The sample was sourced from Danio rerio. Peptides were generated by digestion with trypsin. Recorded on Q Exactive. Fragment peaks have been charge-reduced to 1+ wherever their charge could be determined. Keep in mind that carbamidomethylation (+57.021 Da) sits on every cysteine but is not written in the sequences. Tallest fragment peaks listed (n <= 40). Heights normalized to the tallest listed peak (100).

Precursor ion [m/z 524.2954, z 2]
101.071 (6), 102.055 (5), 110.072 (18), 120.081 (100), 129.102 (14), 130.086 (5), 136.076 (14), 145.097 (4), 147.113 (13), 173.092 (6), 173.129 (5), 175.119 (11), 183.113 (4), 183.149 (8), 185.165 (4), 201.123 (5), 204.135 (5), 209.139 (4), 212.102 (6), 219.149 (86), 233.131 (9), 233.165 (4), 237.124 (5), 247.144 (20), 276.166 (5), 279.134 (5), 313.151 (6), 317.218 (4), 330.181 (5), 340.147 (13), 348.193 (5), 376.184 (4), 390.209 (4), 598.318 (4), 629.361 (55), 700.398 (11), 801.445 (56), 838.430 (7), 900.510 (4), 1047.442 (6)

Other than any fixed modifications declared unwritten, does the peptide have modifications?
Negative.

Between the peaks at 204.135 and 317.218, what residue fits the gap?
With a residue mass of 113.084, leucine or isoleucine (L/I) matches the gap of 113.083.

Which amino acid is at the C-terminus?
Lysine, i.e. K.

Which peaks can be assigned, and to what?
m/z 147.113: y1 +K
m/z 204.135: y2 +G
m/z 317.218: y3 +L
m/z 629.361: y6 +PNT
m/z 700.398: y7 +A
m/z 801.445: y8 +T
m/z 900.510: y9 +V
m/z 247.144: b2 +FV
m/z 348.193: b3 +T
m/z 129.102: y1-H2O
m/z 130.086: y1-NH3
m/z 330.181: b3-H2O
m/z 219.149: a2
m/z 145.097: TA-CO internal
m/z 173.092: TA internal
m/z 173.129: VT-CO internal
m/z 183.113: VT-H2O internal
m/z 201.123: VT internal
m/z 212.102: PN internal
m/z 313.151: PNT internal
m/z 120.081: immonium F

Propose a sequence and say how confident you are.
* FVTAPNTLGK (0.99)

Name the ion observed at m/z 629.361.
You are looking at y6 at m/z 629.361, which corresponds to the last 6 residues (PNTLGK), charge 1+.

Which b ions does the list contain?
b2 and b3.

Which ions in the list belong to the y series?
y1, y2, y3, y6, y7, y8 and y9.